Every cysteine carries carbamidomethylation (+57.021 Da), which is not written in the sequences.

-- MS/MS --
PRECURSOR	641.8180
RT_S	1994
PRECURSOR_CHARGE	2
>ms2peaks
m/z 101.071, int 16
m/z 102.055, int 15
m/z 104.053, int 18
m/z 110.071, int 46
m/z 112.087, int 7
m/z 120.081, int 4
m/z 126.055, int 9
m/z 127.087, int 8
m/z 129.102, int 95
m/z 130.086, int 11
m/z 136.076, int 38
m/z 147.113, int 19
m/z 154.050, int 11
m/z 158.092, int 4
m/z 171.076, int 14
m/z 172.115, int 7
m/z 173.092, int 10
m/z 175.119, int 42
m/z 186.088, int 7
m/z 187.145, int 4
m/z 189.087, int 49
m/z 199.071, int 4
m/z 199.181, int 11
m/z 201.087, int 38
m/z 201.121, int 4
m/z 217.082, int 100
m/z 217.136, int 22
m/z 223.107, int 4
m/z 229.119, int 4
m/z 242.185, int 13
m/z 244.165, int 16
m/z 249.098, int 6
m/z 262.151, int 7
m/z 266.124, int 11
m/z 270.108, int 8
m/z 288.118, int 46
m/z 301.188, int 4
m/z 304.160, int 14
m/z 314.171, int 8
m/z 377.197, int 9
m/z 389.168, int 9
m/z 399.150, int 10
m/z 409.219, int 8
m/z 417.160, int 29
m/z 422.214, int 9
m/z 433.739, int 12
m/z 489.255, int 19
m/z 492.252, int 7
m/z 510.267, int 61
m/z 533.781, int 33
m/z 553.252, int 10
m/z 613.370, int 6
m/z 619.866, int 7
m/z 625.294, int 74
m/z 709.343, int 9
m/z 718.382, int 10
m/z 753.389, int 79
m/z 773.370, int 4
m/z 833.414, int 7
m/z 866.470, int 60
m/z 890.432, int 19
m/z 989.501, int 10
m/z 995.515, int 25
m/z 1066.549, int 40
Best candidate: SEAELKDTFSR
Assignment confidence: confident
Alternatives: -
Mods: none
Chemical formula: C54H87N15O21
Calculated mass: 1281.6201 Da
Bonds covered: 9 of 10
Protein: RPN1 N-terminal domain-containing protein (DPMN_010339, A0A9D4S0V8)
Order not fixed by the main ion series: S1-E2
Fragment ions:
| m/z | ion |
|---|---|
| 175.119 | y(1) |
| 262.151 | y(2) |
| 409.219 | y(3) |
| 510.267 | y(4) |
| 625.294 | y(5) |
| 753.389 | y(6) |
| 377.197 | y(6) 2+ |
| 866.470 | y(7) |
| 433.739 | y(7) 2+ |
| 995.515 | y(8) |
| 1066.549 | y(9) |
| 533.781 | y(9) 2+ |
| 217.082 | b(2) |
| 288.118 | b(3) |
| 417.160 | b(4) |
| 773.370 | b(7) |
| 158.092 | y(1)-NH3 |
| 492.252 | y(4)-H2O |
| 489.255 | y(8)-H2O 2+ |
| 199.071 | b(2)-H2O |
| 270.108 | b(3)-H2O |
| 399.150 | b(4)-H2O |
| 189.087 | a(2) |
| 389.168 | a(4) |
| 173.092 | internal-EA-CO |
| 201.087 | internal-EA |
| 242.185 | internal-LK |
| 314.171 | internal-AEL |
| 102.055 | immonium E |
| 112.087 | immonium R-NH3 |
| 120.081 | immonium F |

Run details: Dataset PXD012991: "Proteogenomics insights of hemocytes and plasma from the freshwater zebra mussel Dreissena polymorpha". Source organism: Dreissena polymorpha. Digested with trypsin. Recorded on Q Exactive.